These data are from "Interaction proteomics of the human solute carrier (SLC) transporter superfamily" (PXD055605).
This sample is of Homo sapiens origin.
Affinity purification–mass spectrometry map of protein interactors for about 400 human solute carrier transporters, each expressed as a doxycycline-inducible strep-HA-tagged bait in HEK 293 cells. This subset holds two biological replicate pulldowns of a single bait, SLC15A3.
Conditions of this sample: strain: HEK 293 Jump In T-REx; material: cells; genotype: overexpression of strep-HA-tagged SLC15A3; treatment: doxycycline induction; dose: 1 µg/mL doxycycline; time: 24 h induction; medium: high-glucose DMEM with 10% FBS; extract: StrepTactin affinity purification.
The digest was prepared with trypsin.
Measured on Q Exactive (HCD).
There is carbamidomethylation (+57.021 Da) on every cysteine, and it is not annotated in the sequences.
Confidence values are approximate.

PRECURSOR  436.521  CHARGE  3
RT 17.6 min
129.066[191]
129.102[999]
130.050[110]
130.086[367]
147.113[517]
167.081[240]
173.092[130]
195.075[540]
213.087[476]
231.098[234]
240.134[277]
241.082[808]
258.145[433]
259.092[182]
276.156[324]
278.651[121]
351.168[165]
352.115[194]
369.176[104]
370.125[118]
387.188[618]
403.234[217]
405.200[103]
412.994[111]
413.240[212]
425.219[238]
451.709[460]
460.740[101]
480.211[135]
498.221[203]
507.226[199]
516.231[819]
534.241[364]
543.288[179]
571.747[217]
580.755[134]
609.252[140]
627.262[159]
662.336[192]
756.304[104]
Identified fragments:
y1 147.113
y2 276.156
y3 405.200
y4 534.241
y5 662.336
b2 259.092
y1-H2O 129.102
y1-NH3 130.086
y2-H2O 258.145
y3-H2O 387.188
y4-H2O 516.231
y7-H2O++ 451.709
y9-H2O++ 580.755
b2-H2O 241.082
b3-H2O 370.125
b6-H2O 756.304
a2 231.098
Match: EEEEEKEEEK
Probability: 0.99
Elemental formula: C52H82N12O27; Monoisotopic mass: 1306.5412 Da; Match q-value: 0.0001; Species: Homo sapiens; Precursor neutral mass: 1306.541 Da; Stretches of unproven order: none